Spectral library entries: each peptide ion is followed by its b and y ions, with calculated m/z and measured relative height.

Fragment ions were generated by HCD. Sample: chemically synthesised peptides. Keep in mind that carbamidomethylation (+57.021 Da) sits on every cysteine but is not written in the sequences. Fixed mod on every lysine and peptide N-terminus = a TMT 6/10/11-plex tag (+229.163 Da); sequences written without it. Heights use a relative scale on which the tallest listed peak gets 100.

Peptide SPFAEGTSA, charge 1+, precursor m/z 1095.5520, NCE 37
(177.087,5) (y2);
(278.135,2) (y3);
(317.202,100) (b1);
(414.255,5) (b2);
(464.199,2) (y5);
(535.236,2) (y6);
(561.323,57) (b3);
(632.361,39) (b4);
(761.403,29) (b5);
(779.357,5) (y8);
(818.425,16) (b6);
(919.472,7) (b7);
(1006.504,2) (b8)

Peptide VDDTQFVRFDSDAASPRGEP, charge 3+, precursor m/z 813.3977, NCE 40
(116.071,30) (y1);
(321.664,6) (y6++);
(329.239,20) (b1);
(444.266,38) (b2);
(555.289,25) (y5);
(559.292,84) (b3);
(595.822,14) (b8++);
(642.321,20) (y6);
(660.340,21) (b4);
(713.358,19) (y7);
(726.870,45) (b10++);
(752.363,4) (y14++);
(770.386,9) (b11++);
(784.395,100) (y8);
(788.399,64) (b5);
(827.899,79) (b12++);
(863.418,23) (b13++);
(889.926,6) (y16++);
(898.936,24) (b14++);
(899.422,25) (y9);
(935.467,33) (b6);
(940.450,45) (y17++);
(942.452,19) (b15++);
(986.454,50) (y10);
(990.979,5) (b16++);
(997.964,17) (y18++);
(1034.536,15) (b7);
(1101.481,11) (y11);
(1248.549,15) (y12)

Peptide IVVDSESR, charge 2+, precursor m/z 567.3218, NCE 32
(175.119,71) (y1);
(262.151,83) (y2);
(343.254,41) (b1);
(442.323,26) (b2);
(478.226,100) (y4);
(541.391,14) (b3);
(593.253,8) (y5);
(656.418,98) (b4);
(692.321,12) (y6);
(743.450,18) (b5);
(791.389,41) (y7);
(872.493,62) (b6);
(959.525,23) (b7)

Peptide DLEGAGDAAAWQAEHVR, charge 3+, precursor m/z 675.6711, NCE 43
(175.119,33) (y1);
(206.127,3) (y3++);
(274.187,14) (y2);
(345.197,32) (b1);
(411.246,33) (y3);
(458.281,30) (b2);
(463.236,1) (y7++);
(540.289,13) (y4);
(587.324,53) (b3);
(611.326,45) (y5);
(644.345,88) (b4);
(715.382,26) (b5);
(739.385,38) (y6);
(772.404,16) (b6);
(887.431,100) (b7);
(925.464,28) (y7);
(958.468,27) (b8);
(996.501,19) (y8);
(1029.505,18) (b9);
(1067.538,8) (y9);
(1100.542,8) (b10);
(1138.575,2) (y10)

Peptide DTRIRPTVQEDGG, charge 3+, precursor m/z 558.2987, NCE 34
(133.061,14) (y2);
(248.088,6) (y3);
(301.677,3) (b3++);
(345.197,100) (b1);
(377.130,1) (y4);
(436.269,6) (b5++);
(505.189,1) (y5);
(584.854,7) (b8++);
(648.883,9) (b9++);
(664.849,71) (y12++);
(713.404,6) (b10++);
(770.918,8) (b11++);
(802.358,2) (y8);
(1071.543,1) (y10)